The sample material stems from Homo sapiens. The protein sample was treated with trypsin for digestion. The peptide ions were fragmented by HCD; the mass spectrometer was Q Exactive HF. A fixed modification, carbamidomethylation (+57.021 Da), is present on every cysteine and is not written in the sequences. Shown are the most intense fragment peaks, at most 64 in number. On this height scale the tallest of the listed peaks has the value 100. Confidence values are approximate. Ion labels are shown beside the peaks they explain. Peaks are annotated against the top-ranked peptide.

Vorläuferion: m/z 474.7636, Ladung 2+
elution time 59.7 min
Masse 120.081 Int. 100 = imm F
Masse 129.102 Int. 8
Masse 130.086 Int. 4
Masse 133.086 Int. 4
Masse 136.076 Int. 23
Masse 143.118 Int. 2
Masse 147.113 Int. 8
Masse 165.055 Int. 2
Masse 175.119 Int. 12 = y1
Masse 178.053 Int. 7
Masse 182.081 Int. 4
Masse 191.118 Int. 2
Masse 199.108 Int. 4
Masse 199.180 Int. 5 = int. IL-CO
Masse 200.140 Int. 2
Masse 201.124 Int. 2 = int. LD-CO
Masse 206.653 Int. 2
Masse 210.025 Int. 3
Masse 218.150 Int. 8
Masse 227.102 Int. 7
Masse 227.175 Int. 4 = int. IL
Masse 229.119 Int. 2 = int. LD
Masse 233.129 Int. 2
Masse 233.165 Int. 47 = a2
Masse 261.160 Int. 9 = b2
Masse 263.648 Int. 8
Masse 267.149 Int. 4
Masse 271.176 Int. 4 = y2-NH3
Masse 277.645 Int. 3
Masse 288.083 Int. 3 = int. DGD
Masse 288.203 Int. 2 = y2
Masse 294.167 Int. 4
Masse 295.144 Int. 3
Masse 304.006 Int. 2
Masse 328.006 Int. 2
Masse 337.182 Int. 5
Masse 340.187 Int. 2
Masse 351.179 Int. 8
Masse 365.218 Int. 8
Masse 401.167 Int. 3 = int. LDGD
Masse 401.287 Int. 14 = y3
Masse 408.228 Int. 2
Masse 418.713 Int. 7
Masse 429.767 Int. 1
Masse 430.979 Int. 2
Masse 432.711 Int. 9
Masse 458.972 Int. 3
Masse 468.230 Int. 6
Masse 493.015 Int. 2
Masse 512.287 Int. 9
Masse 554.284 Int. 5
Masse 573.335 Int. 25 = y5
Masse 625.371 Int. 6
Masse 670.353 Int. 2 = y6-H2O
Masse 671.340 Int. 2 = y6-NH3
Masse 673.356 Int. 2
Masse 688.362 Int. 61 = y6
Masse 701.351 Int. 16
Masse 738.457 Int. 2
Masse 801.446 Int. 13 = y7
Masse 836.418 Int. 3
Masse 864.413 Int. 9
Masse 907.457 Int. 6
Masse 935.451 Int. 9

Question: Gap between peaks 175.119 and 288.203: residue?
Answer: It works out to 113.084, which fits leucine or isoleucine (L/I) (residue mass 113.084).

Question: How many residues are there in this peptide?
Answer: Peptide length = 8 residues.

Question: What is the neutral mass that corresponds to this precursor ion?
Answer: Applying (m/z − 1.00728) × 2 yields 947.513 Da.

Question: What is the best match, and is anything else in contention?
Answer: FLDGDILR
Est. probability: 0.99
Alternatives: none close

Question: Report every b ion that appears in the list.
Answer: b2.

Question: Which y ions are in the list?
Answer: y1, y2, y3, y5, y6 and y7.

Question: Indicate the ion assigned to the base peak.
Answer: The signal at m/z 120.081 is annotated imm F: the immonium ion of phenylalanine.

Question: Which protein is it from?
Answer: NACHT, LRR and PYD domains-containing protein 2 (NLRP2, Q9NX02), residues 483 to 490 (other genes whose proteins hold it: 1).